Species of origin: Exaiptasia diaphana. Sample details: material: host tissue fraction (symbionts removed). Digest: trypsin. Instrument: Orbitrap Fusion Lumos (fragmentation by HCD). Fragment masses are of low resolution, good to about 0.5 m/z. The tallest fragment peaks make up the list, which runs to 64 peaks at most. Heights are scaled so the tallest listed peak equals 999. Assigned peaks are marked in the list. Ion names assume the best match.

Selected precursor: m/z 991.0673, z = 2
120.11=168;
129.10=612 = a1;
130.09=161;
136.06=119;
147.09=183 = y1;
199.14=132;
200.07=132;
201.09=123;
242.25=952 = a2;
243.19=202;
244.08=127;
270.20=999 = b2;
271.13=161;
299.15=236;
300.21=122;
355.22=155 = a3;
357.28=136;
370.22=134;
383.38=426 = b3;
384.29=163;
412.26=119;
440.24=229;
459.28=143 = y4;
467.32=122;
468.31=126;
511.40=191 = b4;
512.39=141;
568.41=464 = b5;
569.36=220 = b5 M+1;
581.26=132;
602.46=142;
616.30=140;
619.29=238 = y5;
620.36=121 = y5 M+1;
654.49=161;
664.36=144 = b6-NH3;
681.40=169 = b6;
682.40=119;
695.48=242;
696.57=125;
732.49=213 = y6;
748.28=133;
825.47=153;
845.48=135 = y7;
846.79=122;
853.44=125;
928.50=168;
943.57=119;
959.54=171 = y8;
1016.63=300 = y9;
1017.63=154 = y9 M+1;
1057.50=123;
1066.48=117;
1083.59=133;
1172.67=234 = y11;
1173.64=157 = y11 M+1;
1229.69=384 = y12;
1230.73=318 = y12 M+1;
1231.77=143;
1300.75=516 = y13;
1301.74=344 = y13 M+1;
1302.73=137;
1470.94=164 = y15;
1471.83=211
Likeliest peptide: (cam)-VLIQGIAGGVGNLLC(cam)QLAK
Reliability: 0.75